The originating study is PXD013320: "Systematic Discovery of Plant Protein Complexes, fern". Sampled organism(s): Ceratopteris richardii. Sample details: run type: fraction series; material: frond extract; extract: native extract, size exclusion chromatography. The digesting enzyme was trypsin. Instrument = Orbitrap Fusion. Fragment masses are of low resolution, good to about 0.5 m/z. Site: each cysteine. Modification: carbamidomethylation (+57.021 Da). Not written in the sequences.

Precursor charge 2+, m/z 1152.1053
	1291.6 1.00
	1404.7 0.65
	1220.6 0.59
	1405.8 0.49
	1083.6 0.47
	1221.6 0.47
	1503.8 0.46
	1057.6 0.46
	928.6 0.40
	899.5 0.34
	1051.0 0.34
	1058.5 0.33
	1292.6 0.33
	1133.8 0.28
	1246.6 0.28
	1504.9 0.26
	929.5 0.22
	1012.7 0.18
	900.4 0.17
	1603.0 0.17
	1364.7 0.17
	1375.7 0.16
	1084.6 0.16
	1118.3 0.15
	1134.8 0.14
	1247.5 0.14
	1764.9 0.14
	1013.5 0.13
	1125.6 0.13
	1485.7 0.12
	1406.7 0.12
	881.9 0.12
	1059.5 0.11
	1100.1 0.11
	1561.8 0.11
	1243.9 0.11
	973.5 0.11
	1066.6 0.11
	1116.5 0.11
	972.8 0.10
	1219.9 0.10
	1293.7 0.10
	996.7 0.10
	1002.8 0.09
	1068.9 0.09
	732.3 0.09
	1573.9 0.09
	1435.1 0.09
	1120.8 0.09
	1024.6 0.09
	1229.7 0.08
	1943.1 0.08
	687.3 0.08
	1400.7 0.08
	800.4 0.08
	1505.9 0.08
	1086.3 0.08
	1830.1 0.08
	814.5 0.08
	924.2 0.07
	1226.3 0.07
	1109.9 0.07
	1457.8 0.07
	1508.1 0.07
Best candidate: IADWTNVVLAYEPVWAIGTGK - 90%
Modifications: none
Calculated monoisotopic mass: 2302.1998 Da
Protein: Cytosolic triosephosphate isomerase (KP509_34G073300, A0A8T2QML5)
Neutral mass: 2302.196 Da
Order taken from the database: I1-D3, W4-N6, P13-V14, W15-K21
Peak identities:
* 732.3 = y7+
* 800.4 = b7+
* 814.5 = y8-NH3+
* 899.5 = b8+
* 900.4 = b8+ isotope
* 928.6 = y9+
* 929.5 = y9+ isotope
* 1002.8 = y18++
* 1012.7 = b9+
* 1057.6 = y10+
* 1058.5 = y10+ isotope
* 1066.6 = b10-NH3+
* 1083.6 = b10+
* 1084.6 = b10+ isotope
* 1220.6 = y11+
* 1221.6 = y11+ isotope
* 1229.7 = b11-NH3+
* 1246.6 = b11+
* 1247.5 = b11+ isotope
* 1291.6 = y12+
* 1292.6 = y12+ isotope
* 1375.7 = b12+
* 1404.7 = y13+
* 1405.8 = y13+ isotope
* 1503.8 = y14+
* 1504.9 = y14+ isotope
* 1603.0 = y15+